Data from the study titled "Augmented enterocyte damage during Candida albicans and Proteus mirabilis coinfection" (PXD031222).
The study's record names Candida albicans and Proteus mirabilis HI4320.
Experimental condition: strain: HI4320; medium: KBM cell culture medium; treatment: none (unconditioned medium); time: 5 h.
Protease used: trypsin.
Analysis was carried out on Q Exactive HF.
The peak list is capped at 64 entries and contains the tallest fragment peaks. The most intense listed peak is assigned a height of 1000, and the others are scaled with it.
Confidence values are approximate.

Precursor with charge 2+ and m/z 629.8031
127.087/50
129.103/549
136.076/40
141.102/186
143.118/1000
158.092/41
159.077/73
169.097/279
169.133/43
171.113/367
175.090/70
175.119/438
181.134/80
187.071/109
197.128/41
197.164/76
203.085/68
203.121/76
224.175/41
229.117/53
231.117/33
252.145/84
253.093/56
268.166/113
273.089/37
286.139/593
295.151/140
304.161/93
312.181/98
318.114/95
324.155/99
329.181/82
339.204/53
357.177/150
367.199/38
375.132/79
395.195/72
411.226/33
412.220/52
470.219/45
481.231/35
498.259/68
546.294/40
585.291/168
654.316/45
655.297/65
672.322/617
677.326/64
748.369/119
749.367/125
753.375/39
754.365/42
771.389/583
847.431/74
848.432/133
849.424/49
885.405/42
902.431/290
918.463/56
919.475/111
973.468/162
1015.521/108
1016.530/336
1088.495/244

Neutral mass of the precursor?
With 1.00728 as the proton mass, (m/z − 1.00728) × 2 = 1257.592 Da.

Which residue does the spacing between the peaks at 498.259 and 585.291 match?
The gap is 87.032, which matches serine (S), residue mass 87.032.

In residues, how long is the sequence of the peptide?
Its length is 11 residues.

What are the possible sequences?
GIDAMVSSWHR (99%)

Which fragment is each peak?
143.118 [a2], 158.092 [y1-NH3], 159.077 [int(DA-CO)], 171.113 [b2], 175.090 [int(AM-CO)], 175.119 [y1], 187.071 [int(DA)], 203.085 [int(AM)], 203.121 [int(MV-CO)], 229.117 [int(ID)], 231.117 [int(MV)], 286.139 [b3], 295.151 [y2-NH3], 312.181 [y2], 318.114 [int(DAM)], 329.181 [a4], 357.177 [b4], 481.231 [y3-NH3], 498.259 [y3], 585.291 [y4], 654.316 [y5-H2O], 655.297 [y5-NH3], 672.322 [y5], 753.375 [y6-H2O], 754.365 [y6-NH3], 771.389 [y6], 885.405 [y7-NH3], 902.431 [y7], 973.468 [y8], 1088.495 [y9]
Probably mixed in: KLPAVAMLEER (2+), giving 304.161 [y2], 677.326 [y5], 748.369 [y6], 847.431 [y7], 1015.521 [y9]